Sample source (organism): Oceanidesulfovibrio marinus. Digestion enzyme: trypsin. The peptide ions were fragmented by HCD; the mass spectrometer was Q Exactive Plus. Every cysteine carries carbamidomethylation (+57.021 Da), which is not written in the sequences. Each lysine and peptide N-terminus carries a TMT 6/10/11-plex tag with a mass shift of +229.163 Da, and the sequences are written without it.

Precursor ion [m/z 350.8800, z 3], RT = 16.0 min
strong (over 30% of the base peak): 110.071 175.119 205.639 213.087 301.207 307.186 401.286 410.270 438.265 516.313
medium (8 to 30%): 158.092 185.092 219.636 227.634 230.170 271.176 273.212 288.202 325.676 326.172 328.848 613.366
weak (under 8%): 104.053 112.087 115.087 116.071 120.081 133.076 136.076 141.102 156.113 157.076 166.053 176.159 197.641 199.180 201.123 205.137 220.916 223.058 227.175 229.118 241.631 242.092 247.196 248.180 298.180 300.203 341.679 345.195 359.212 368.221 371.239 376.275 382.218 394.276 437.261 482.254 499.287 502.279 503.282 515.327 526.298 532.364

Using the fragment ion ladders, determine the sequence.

The neutral mass calculated from the precursor m/z 350.8800 and charge 3+ is 1049.618 Da.

Take water plus a proton (19.018) as the start and read the y series from the C-terminus:
y1 175.119: +156.101 = R
y2 288.202: +113.083 = L/I
y3 401.286: +113.084 = L/I
y4 516.313: +115.027 = D
y5 613.366: +97.053 = P
The gap from the last y ion to the whole peptide (MH+) is 437.26, which corresponds to a gap that may be A + H, after taking off the terminal +229.16 (this step gives no order)

b-ion ladder, read starting at the N-terminus, from a single proton (1.007):
b1 301.207: +300.200 = A with the terminal +229.16
b2 438.265: +137.058 = H

Peptide match AHPDILR; calc. mass 1049.618 Da. Telling L from I takes more than these masses.

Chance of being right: 99%
Matched peaks:
| m/z | ion |
|---|---|
| 175.12 | y1 |
| 288.20 | y2 |
| 401.29 | y3 |
| 516.31 | y4 |
| 613.37 | y5 |
| 307.19 | y5^2 |
| 301.21 | b1 |
| 438.27 | b2 |
| 219.64 | b2^2 |
| 325.68 | b4^2 |
| 382.22 | b5^2 |
| 158.09 | y1-NH3 |
| 271.18 | y2-NH3 |
| 499.29 | y4-NH3 |
| 298.18 | y5-H2O^2 |
| 273.21 | a1 |
| 410.27 | a2 |
| 185.09 | PD-CO internal |
| 199.18 | IL-CO internal |
| 201.12 | DI-CO internal |
| 213.09 | PD internal |
| 227.18 | IL internal |
| 229.12 | DI internal |
| 326.17 | PDI internal |
| 110.07 | Imm-H |
| 112.09 | Imm-R-NH3 |
| 230.17 | intact tag |